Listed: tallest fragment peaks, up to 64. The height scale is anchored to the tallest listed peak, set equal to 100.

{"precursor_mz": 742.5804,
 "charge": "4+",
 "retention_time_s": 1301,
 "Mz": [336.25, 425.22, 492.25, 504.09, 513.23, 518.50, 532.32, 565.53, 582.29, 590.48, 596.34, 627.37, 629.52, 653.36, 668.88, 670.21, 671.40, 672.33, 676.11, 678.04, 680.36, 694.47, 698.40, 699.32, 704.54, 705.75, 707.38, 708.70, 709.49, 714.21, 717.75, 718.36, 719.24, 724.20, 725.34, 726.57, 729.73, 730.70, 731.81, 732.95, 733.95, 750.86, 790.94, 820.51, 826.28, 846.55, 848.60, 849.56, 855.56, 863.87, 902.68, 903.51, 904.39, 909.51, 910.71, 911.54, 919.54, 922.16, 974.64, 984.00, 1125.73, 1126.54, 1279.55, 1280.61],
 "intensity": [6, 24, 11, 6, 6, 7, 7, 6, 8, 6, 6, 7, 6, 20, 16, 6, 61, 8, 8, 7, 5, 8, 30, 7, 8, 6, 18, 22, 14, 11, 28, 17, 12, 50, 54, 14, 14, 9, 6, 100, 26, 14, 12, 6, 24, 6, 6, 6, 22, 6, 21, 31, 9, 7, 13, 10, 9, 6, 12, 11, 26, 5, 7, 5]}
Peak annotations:
* 492.25 = b4
* 668.88 = y11^2
* 694.47 = b12^2
* 707.38 = b18^3
* 718.36 = b6
* 790.94 = y13^2
* 855.56 = y14^2 or b8-17
* 863.87 = y22^3
* 903.51 = y23-18^3
* 909.51 = y23^3
* 919.54 = y15^2
* 984.00 = y16^2
* 1125.73 = y19^2
Assignment: LKHIPEPGEEQEEDTEEEEDEDGRK (confidence 0.99)
Mods: none | Mass error: +0.8 ppm | Bonds covered: 9 of 24 | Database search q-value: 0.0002 | Protein match: RING-type domain-containing protein (CHLRE_10g451350v5, A0A2K3DB65) | Residues: 62-86 | Observed mass: 2966.292 Da | Order not fixed by the main ion series: L1-K2, P5-E6, P7-E9, Q11-E12, E13-D14, T15-E18, E19-K25

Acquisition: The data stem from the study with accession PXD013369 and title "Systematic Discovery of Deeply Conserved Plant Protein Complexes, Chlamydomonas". The sample was taken from Chlamydomonas reinhardtii. Sample details: run type: fraction series; material: whole cells; fraction: 50. Proteins were subjected to digestion with trypsin. The method of fragmentation was CID. MS2 resolution: low (0.5 m/z tolerance).